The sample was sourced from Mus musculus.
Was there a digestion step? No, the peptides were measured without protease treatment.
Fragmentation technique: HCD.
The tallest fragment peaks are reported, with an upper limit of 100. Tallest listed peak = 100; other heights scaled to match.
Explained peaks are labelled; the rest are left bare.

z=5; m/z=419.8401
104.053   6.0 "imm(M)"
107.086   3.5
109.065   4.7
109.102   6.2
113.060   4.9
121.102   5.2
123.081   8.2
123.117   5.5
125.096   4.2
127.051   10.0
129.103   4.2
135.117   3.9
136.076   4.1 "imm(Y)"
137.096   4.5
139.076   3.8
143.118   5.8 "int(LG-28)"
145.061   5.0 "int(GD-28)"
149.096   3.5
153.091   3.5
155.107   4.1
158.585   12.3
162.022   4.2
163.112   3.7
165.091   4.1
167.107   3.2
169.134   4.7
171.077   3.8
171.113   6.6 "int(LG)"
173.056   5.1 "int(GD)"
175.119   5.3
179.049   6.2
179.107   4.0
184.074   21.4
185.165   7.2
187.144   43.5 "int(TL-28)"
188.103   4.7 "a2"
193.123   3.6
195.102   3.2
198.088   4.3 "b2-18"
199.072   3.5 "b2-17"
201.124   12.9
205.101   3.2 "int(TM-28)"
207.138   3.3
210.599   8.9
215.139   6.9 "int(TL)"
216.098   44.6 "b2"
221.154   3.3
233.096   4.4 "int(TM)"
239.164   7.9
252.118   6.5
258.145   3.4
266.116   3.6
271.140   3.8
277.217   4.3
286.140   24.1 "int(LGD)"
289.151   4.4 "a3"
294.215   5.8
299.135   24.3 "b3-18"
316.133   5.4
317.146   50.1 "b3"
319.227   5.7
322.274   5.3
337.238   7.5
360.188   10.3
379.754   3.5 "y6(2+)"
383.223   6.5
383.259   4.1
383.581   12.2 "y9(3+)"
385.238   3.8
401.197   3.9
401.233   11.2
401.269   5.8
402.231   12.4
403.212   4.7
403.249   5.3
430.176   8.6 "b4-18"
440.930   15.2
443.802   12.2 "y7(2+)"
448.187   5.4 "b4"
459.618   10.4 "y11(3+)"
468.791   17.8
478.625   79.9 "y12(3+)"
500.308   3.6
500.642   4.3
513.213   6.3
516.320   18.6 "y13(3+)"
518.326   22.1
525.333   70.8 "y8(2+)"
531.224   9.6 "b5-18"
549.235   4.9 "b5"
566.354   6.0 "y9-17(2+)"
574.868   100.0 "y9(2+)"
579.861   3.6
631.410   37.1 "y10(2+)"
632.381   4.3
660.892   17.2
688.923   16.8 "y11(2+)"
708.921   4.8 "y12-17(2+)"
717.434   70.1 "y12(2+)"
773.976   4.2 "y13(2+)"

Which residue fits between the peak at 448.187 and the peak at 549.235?
The distance between the peaks is 101.048, which fits the residue mass of threonine (T), 101.048.

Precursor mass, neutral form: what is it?
Subtract 1.00728 from the m/z and multiply the result by 5: 2094.164 Da.

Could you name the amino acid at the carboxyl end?
L/I (leucine or isoleucine).

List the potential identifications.
TNTMTLGDIVYKRVSKRI (very strong, 99%)

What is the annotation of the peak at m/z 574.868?
m/z 574.868 is due to y9(2+), that is, the last 9 residues (VYKRVSKRI), charge 2+.